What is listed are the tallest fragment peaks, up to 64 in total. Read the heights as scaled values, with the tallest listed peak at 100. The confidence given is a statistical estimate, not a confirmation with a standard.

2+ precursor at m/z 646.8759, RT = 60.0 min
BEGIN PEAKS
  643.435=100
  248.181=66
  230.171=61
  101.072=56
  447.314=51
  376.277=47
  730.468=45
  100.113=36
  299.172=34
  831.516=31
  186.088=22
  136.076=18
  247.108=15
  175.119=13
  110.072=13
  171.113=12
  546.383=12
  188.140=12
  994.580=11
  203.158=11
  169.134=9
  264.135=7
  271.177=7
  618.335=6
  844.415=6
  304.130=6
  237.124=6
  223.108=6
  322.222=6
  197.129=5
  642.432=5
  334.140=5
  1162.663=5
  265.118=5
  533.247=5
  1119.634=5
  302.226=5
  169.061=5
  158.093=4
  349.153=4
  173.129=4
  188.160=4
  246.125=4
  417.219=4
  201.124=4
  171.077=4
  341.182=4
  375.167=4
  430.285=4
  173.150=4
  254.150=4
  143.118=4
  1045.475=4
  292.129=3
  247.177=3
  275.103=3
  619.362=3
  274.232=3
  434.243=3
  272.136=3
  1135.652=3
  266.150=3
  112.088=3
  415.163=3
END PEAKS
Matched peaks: 376.277 = y1 +K[TMT6plex] | 447.314 = y2 +A | 546.383 = y3 +V | 643.435 = y4 +P | 730.468 = y5 +S | 831.516 = y6 +T | 994.580 = y7 +Y | 171.113 = b2 +LG | 299.172 = b3 +Q | 430.285 = y2-NH3 | 143.118 = a2 | 271.177 = a3 | 158.093 = int. GQ-CO | 169.134 = int. PV-CO | 186.088 = int. GQ | 197.129 = int. PV | 237.124 = int. YT-CO | 247.108 = int. YT-H2O | 264.135 = int. QY-CO | 265.118 = int. YT | 292.129 = int. QY | 349.153 = int. GQY | 101.072 = Imm-Q | 136.076 = Imm-Y | 230.171 = cleaved tag
Candidates:
#1 LGQYTSPVAK[TMT6plex] 99%
Mods: a TMT 6/10/11-plex tag on K10
Precursor error: +2.6 ppm
Backbone bonds with an ion: 8 of 9
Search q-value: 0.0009
Neutral mass: 1291.737 Da
Order not shown by the fragments: L1-G2

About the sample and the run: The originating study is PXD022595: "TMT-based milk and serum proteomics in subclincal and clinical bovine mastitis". Source organism: Bos taurus. BCA protein assay; 35 µg protein reduced (DTT), alkylated (IAA), acetone-precipitated, trypsin-digested; TMT sixplex labelling with pooled internal standard; DDA LC-MS/MS on Q Exactive. The sample: material: serum. Proteins were cut into peptides with trypsin. For these measurements the instrument was Q Exactive.